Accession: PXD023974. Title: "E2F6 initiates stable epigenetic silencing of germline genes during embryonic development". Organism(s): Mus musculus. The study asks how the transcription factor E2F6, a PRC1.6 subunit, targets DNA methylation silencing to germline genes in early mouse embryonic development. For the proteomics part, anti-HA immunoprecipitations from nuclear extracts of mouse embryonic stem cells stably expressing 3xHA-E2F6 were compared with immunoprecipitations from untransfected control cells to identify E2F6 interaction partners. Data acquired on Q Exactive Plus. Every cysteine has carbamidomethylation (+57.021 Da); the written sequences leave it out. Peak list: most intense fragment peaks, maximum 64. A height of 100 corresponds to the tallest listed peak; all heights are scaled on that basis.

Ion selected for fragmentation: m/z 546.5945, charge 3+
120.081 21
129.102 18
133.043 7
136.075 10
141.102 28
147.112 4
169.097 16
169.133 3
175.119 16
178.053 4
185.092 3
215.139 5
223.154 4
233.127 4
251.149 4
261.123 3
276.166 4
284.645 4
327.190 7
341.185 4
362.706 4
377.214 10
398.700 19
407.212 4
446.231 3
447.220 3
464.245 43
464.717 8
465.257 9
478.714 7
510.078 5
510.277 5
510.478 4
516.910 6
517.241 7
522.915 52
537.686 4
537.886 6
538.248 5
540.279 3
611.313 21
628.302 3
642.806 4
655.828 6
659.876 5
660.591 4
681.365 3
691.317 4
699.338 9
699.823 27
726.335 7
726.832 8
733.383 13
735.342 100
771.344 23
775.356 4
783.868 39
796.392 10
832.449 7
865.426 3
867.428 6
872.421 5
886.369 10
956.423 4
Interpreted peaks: 175.119 is y_1 +R; 276.166 is y_2 +T; 377.214 is y_3 +T; 464.245 is y_4 +S; 611.313 is y_5 +F; 771.344 is y_6 +C; 886.369 is y_7 +D; 642.806 is y_10(2+) +REL; 699.823 is y_11(2+) +N; 735.342 is y_12(2+) +A; 783.868 is y_13(2+) +P; 522.915 is y_13(3+); 169.097 is b_2 +AP; 510.277 is b_5 +ANR; 867.428 is b_8 +ELD; 446.231 is y_4-18; 447.220 is y_4-17; 726.335 is y_12-18(2+); 726.832 is y_12-17(2+); 775.356 is y_13-17(2+); 141.102 is a_2; 681.365 is internal PANREL; 120.081 is imm F; 133.043 is imm C(cam)
Best match: APANRELDCFSTTR
Probability correct: 99%
Modifications: only the fixed ones
Error: -0.7 ppm
Explained intensity: 65%
Backbone bonds with an ion: 12 of 13
Measured neutral mass: 1636.762 Da